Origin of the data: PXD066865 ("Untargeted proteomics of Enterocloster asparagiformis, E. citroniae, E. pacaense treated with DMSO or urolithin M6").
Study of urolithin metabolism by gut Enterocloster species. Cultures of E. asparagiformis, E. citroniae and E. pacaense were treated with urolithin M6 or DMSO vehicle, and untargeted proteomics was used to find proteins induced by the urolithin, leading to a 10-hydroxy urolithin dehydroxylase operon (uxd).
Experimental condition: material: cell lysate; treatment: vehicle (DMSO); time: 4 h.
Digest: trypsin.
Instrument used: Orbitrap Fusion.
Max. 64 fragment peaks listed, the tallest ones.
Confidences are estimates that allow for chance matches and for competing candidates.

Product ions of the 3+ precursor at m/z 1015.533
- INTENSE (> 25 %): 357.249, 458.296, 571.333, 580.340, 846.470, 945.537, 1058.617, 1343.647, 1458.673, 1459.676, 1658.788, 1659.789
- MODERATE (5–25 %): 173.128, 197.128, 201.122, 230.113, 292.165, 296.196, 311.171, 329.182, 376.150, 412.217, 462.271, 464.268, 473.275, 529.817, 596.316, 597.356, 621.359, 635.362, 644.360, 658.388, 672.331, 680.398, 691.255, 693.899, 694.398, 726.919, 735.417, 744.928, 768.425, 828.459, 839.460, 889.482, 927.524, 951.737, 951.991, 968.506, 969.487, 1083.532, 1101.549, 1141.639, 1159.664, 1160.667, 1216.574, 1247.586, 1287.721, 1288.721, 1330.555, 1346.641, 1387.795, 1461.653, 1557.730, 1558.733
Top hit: GIYKPVSTVLTQVTVDPYDEAFYTPLK - 99%
Chemical formula: C143H218N30O43 | Calculated monoisotopic mass: 3043.5794 Da | Explained intensity: 83% | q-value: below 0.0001 | Taxon: [Clostridium] asparagiforme | Observed mass: 3043.577 Da
Assigned peaks: 357.249 (y3), 458.296 (y4), 621.359 (y5), 768.425 (y6), 839.460 (y7), 968.506 (y8), 1083.532 (y9), 1343.647 (y11), 672.331 (y11 2+), 1458.673 (y12), 1557.730 (y13), 1658.788 (y14), 462.271 (b4), 658.388 (b6), 846.470 (b8), 945.537 (b9), 473.275 (b9 2+), 1058.617 (b10), 529.817 (b10 2+), 1159.664 (b11), 580.340 (b11 2+), 1287.721 (b12), 644.360 (b12 2+), 693.899 (b13 2+), 828.459 (b8-H2O), 927.524 (b9-H2O), 464.268 (b9-H2O 2+), 1141.639 (b11-H2O), 571.333 (b11-H2O 2+), 635.362 (b12-H2O 2+), 735.417 (b14-H2O 2+), 173.128 (int TV-CO), 197.128 (int PV), 201.122 (int TV), 230.113 (int TQ), 292.165 (int YK), 311.171 (int TQV-H2O), 329.182 (int TQV), 376.150 (int DPY), 597.356 (int PVSTVL), 694.398 (b13 2+ M+1), 1160.667 (b11 M+1), 1288.721 (b12 M+1), 1459.676 (y12 M+1), 1558.733 (y13 M+1), 1659.789 (y14 M+1)